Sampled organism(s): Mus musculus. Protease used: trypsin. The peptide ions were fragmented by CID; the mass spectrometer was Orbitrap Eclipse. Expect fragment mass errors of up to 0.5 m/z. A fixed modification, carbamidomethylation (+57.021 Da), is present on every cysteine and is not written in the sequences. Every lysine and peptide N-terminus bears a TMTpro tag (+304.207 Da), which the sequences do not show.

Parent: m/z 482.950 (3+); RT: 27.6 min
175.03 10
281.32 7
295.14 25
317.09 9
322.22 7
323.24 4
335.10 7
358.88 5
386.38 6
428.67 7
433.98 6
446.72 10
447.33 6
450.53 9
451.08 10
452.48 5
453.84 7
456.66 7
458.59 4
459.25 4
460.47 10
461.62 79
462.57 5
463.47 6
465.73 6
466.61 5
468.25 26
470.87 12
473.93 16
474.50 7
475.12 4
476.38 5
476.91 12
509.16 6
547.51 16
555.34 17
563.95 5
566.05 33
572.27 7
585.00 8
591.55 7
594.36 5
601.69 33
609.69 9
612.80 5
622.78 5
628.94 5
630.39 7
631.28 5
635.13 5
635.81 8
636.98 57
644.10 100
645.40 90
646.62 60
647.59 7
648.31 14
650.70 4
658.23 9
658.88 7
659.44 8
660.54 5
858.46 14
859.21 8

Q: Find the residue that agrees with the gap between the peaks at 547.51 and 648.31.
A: The residue matching the gap of 100.80 is threonine (T), residue mass 101.05.

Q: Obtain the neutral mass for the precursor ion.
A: The value is 1445.828 Da, the product of (m/z − 1.00728) and 3.

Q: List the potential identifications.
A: QRPLTTEAAR
Probability correct: 0.99

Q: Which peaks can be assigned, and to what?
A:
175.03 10 y1
281.32 7 ?
295.14 25 b2++
317.09 9 y3
322.22 7 ?
323.24 4 ?
335.10 7 ?
358.88 5 ?
386.38 6 ?
428.67 7 ?
433.98 6 ?
446.72 10 ?
447.33 6 ?
450.53 9 ?
451.08 10 b5++
452.48 5 ?
453.84 7 ?
456.66 7 ?
458.59 4 ?
459.25 4 ?
460.47 10 ?
461.62 79 ?
462.57 5 ?
463.47 6 ?
465.73 6 ?
466.61 5 ?
468.25 26 ?
470.87 12 ?
473.93 16 ?
474.50 7 ?
475.12 4 ?
476.38 5 ?
476.91 12 parent-H2O+++
509.16 6 ?
547.51 16 y5
555.34 17 ?
563.95 5 ?
566.05 33 b7++
572.27 7 ?
585.00 8 ?
591.55 7 ?
594.36 5 ?
601.69 33 b8++
609.69 9 ?
612.80 5 ?
622.78 5 ?
628.94 5 ?
630.39 7 ?
631.28 5 ?
635.13 5 ?
635.81 8 ?
636.98 57 b9++
644.10 100 ?
645.40 90 ?
646.62 60 ?
647.59 7 ?
648.31 14 y6
650.70 4 ?
658.23 9 ?
658.88 7 ?
659.44 8 ?
660.54 5 ?
858.46 14 y8
859.21 8 ?

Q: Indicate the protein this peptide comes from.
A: Proline rich 36 (Prr36, E9PV26), residues 234 to 243.

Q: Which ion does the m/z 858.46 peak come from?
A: m/z 858.46 is assigned as y8, that is, the last 8 residues (PLTTEAAR), charge 1+.

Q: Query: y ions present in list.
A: y1, y3, y5, y6 and y8.